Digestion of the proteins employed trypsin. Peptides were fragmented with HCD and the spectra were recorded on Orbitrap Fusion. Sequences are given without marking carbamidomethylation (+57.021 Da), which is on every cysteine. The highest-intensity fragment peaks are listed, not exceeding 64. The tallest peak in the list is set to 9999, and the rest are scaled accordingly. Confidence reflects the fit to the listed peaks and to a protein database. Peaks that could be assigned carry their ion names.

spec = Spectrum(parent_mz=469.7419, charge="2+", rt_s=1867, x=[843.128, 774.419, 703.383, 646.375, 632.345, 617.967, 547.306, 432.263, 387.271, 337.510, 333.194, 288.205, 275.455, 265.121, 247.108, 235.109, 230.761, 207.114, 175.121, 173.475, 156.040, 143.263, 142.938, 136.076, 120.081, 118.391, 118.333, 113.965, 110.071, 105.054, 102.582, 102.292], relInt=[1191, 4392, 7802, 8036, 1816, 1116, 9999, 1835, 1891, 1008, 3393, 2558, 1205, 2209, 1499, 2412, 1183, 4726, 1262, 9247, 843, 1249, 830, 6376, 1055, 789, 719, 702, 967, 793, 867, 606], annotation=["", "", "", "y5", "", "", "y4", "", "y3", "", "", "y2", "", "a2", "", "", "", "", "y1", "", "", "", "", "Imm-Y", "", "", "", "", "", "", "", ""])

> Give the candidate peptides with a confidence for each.
- EYVCVLR, 0.98

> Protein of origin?
H/ACA ribonucleoprotein complex subunit CBF5 (cbf5, B6K7N7), residues 127 to 133.

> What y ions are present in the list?
y1, y2, y3, y4 and y5.